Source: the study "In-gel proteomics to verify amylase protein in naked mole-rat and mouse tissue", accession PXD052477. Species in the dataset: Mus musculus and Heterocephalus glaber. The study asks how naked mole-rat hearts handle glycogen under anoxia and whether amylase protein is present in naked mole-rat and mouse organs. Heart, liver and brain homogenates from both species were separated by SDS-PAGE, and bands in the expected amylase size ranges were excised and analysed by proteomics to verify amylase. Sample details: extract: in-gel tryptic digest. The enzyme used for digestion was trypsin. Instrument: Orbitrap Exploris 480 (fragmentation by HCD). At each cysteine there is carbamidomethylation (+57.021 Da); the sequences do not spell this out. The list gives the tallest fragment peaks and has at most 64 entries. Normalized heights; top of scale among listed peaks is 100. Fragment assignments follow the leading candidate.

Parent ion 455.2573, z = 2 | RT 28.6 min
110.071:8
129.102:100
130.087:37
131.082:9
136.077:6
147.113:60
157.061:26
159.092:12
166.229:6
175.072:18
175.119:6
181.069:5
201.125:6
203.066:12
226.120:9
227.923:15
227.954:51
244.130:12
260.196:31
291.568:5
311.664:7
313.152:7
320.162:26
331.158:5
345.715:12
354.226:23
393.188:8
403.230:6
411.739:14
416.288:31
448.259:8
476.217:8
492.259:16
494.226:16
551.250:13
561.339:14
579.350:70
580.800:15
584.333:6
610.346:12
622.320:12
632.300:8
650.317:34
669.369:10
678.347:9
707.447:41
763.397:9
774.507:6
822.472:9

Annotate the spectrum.
y1 = 147.113, y2 = 260.196, y4 = 416.288, y5 = 579.350, y6 = 707.447, y6++ = 354.226, y7 = 822.472, y7++ = 411.739, b2 = 203.066, b3 = 331.158, b4 = 494.226, b5 = 551.250, b6 = 650.317, b7 = 763.397, y1-H2O = 129.102, y1-NH3 = 130.087, y6-NH3++ = 345.715, y7-NH3++ = 403.230, b3-H2O = 313.152, b4-H2O = 476.217, b6-H2O = 632.300, a2 = 175.072, a6 = 622.320, internal-DK = 244.130, internal-YGV = 320.162, internal-KYGV = 448.259, imm(Y) = 136.077

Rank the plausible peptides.
SDKYGVLK (confident, 99%)

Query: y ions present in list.
y1, y2, y4, y5, y6 and y7.

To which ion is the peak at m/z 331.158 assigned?
That peak, m/z 331.158, is b3: the first 3 residues (SDK), charge 1+.

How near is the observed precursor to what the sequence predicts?
Using the theoretical m/z of 455.2556, one obtains an error of +3.6 ppm.